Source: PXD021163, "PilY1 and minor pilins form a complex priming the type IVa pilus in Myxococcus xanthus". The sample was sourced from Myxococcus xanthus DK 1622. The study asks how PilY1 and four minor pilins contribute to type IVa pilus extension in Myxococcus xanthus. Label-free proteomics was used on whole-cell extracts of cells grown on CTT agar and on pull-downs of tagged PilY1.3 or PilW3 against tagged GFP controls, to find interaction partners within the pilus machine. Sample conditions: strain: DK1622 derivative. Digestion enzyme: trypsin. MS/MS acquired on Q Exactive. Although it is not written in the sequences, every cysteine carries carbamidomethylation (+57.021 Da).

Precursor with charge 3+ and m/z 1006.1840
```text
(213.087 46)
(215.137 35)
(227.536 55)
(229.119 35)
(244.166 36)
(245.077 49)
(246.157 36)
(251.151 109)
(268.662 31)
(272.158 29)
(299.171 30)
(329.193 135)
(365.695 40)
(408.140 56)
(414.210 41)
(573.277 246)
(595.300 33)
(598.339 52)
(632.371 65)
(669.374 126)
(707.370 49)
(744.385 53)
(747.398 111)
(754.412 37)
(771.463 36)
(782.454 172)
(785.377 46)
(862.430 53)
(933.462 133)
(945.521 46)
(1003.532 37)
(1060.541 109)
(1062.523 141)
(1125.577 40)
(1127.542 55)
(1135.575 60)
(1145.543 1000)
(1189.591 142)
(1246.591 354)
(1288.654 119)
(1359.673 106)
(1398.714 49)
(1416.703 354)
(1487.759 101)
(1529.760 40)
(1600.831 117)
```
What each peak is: 246.16 (y2) | 632.37 (y6) | 747.40 (y7) | 862.43 (y8) | 933.46 (y9) | 1145.54 (y11) | 573.28 (y11++) | 1246.59 (y12) | 1359.67 (y13) | 1529.76 (y15) | 251.15 (b2) | 414.21 (b3) | 598.34 (b5) | 669.37 (b6) | 782.45 (b7) | 945.52 (b8) | 1060.54 (b9) | 1189.59 (b10) | 595.30 (b10++) | 1288.65 (b11) | 1416.70 (b12) | 1487.76 (b13) | 744.39 (b13++) | 1600.83 (b14) | 1135.58 (b21++) | 365.70 (y7-NH3++) | 1127.54 (y11-H2O) | 1398.71 (b12-H2O) | 213.09 (internal PD) | 215.14 (internal LT) | 229.12 (internal EV) | 245.08 (internal DE) | 272.16 (internal GLT) | 299.17 (internal VQA) | 408.14 (internal YDE)
Proposed sequence: IHYALALYDEVQALGLTPDADDTATIAR - 99%
Modifications: none; Molecular formula: C134H210N34O45; Calculated monoisotopic mass: 3015.5189 Da; Explained intensity: 87%; Backbone bonds with an ion: 20 of 27; From protein: Uncharacterized protein (MXAN_0120, Q1DG20); Observed mass: 3015.530 Da; Order not fixed by the main ion series: I1-H2, A4-L5, P18-D19, T23-I26, A27-R28